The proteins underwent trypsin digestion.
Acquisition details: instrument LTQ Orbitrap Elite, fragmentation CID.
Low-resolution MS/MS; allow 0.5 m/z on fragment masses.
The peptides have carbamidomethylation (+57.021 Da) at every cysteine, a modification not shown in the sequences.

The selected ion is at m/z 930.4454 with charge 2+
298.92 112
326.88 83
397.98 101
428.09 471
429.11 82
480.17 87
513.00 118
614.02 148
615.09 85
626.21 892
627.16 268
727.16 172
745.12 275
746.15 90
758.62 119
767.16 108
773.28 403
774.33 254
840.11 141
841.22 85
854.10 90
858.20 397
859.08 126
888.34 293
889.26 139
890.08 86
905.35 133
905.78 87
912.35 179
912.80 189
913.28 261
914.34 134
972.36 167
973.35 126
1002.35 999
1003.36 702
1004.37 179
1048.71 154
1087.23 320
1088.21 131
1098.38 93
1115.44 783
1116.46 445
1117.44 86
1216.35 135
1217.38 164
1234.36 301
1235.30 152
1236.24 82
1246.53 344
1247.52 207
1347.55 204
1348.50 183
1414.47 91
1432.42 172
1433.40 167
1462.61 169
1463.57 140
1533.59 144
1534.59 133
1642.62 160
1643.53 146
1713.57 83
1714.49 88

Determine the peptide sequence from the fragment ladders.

The precursor is at m/z 930.4454, its charge is 2+, and its neutral mass is 1858.876 Da.

The y series is read from the C-terminus and starts from water plus a proton (19.018):
y 428.09: +409.07 = a gap, not read here
y 626.21: +198.12 = a mass that would fit P + T, or V + V
y 773.28: +147.07 = F
y 888.34: +115.06 = D
y 1002.35: +114.01 = N
y 1115.44: +113.09 = L/I
y 1246.53: +131.09 = M
y 1347.55: +101.02 = T
y 1462.61: +115.06 = D
y 1533.59: +70.98 = A
What is left from the last y ion to MH+: 326.29 = possibly Y + Y

b series, N-terminal residue first, counted from a proton (1.007):
b2 326.88: +325.87 = possibly Y + Y
b3 397.98: +71.10 = A
b4 513.00: +115.02 = D
b5 614.02: +101.02 = T
b6 745.12: +131.10 = M
b7 858.20: +113.08 = L/I
b8 972.36: +114.16 = N
b9 1087.23: +114.87 = D
b10 1234.36: +147.13 = F
b12 1432.42: +198.06 = a mass that would fit P + T, or V + V
b14 1642.62: +210.20 = a mass that would fit L/I + P
b15 1713.57: +70.95 = A
Remainder from the last b ion to MH+ minus water: 128.30 = K/Q

These singly charged ions give only part of the sequence: <325.87>ADTMLNDF<198.06><210.20>A(K/Q). Leu and Ile weigh the same, so both are written L.

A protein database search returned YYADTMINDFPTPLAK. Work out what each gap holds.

YY accounts for the 325.87 gap (calc. 326.127).
PT accounts for the 198.06 gap (calc. 198.100).
PL accounts for the 210.20 gap (calc. 210.137).
The whole peptide comes to 1858.881 Da, against 1858.876 measured.

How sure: 99%
Fragment assignments: 1002.35 is y9, 626.21 is y6, 1115.44 is y10, 1003.36 is y9 M+1, 428.09 is y4, 1116.46 is y10 M+1, 773.28 is y7, 858.20 is b7, 1246.53 is y11, 1087.23 is b9, 1234.36 is b10, 888.34 is y8, 745.12 is b6, 627.16 is y6 M+1, 774.33 is y7 M+1, 1247.52 is y11 M+1, 1347.55 is y12, 1348.50 is y12 M+1, 1432.42 is b12, 727.16 is b6-H2O, 1462.61 is y13, 972.36 is b8, 1433.40 is b12 M+1, 1217.38 is b10-NH3, 1642.62 is b14, 1235.30 is b10 M+1, 614.02 is b5, 1643.53 is b14 M+1, 1533.59 is y14, 840.11 is b7-H2O, 1463.57 is y13 M+1, 889.26 is y8 M+1, 1216.35 is b10-H2O, 1534.59 is y14 M+1, 1088.21 is b9 M+1, 859.08 is b7 M+1, 973.35 is b8 M+1, 513.00 is b4, 298.92 is a2, 767.16 is y14(2+), 397.98 is b3, 1098.38 is y10-NH3, 1414.47 is b12-H2O, 746.15 is b6 M+1, 1714.49 is b15 M+1, 841.22 is b7-H2O M+1, 1713.57 is b15, 326.88 is b2, 429.11 is y4 M+1